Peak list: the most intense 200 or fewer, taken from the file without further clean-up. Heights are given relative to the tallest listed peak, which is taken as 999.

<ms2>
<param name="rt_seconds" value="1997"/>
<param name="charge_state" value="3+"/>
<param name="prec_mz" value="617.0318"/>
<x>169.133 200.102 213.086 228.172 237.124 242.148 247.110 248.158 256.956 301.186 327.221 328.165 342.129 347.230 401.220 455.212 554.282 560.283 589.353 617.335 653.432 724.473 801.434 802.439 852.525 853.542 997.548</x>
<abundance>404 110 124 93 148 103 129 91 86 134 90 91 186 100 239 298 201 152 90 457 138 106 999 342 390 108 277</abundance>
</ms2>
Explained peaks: 248.158 [y2 +TK], 347.230 [y3 +V], 589.353 [y5 +EL], 801.434 [y7 +PD], 401.220 [y7++], 997.548 [y9 +PV], 228.172 [b2 +VK], 653.432 [b6], 327.221 [b6++], 724.473 [b7 +A], 852.525 [b8 +Q], 200.102 [int QA], 213.086 [int PD], 242.148 [int LQ], 342.129 [int PDE], 455.212 [int PDEL], 554.282 [int PDELV], 802.439 [y7 iso1]
Peptide matches:
* VKLALQAQPVPDELVTK	99%
Calculated mass: 1848.0720 Da | Matched intensity: 70% | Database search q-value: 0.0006 | Neutral mass: 1848.074 Da | Order not shown by the fragments: V1-K2, L3-Q6, P9-V10, P11-D12, E13-L14, T16-K17

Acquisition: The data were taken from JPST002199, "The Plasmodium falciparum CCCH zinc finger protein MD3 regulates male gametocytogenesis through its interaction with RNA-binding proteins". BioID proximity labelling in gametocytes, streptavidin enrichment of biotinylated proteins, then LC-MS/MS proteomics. The protein sample was treated with trypsin for digestion. Fragmentation by HCD.